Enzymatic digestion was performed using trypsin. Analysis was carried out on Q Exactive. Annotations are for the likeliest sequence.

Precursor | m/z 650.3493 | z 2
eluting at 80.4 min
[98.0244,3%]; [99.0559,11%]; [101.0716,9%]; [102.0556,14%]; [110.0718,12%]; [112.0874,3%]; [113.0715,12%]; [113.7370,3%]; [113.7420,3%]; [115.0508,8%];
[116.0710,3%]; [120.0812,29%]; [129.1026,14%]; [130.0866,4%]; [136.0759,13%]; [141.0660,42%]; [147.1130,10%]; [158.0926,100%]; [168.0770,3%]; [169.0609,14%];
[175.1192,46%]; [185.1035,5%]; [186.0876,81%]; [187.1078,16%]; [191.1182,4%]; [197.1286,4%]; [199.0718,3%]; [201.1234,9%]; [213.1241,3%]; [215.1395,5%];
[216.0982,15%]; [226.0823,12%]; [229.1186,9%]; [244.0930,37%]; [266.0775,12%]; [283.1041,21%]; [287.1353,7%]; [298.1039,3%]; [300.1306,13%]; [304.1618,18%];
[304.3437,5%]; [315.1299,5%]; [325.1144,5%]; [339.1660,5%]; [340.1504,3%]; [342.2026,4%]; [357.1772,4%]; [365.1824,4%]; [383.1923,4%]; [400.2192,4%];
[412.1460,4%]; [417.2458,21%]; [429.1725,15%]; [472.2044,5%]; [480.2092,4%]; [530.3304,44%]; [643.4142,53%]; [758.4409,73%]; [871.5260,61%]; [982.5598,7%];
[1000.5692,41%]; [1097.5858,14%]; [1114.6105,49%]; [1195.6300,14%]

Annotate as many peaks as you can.
y1 +R = 175.1192, y2 +E = 304.1618, y3 +L = 417.2458, y4 +L = 530.3304, y5 +I = 643.4142, y6 +D = 758.4409, y7 +L = 871.5260, y8 +E = 1000.5692, y9 +N = 1114.6105, b2 +NA = 186.0876, b3 +N = 300.1306, b4 +E = 429.1725, y2-NH3 = 287.1353, y3-NH3 = 400.2192, y8-H2O = 982.5598, y9-NH3 = 1097.5858, b2-H2O = 168.0770, b2-NH3 = 169.0609, b3-NH3 = 283.1041, b4-NH3 = 412.1460, a2 = 158.0926, int. LD-CO = 201.1234, int. NE-CO = 216.0982, int. NE-H2O = 226.0823, int. LD = 229.1186, int. NE = 244.0930, int. ANE = 315.1299, int. NEL-H2O = 339.1660, int. LDI = 342.2026, int. NEL = 357.1772, int. NELD = 472.2044, imm E = 102.0556, imm R-NH3 = 112.0874

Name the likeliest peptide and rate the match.
NANELDILLER, near certain

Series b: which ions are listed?
b2, b3 and b4.

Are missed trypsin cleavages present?
It has none.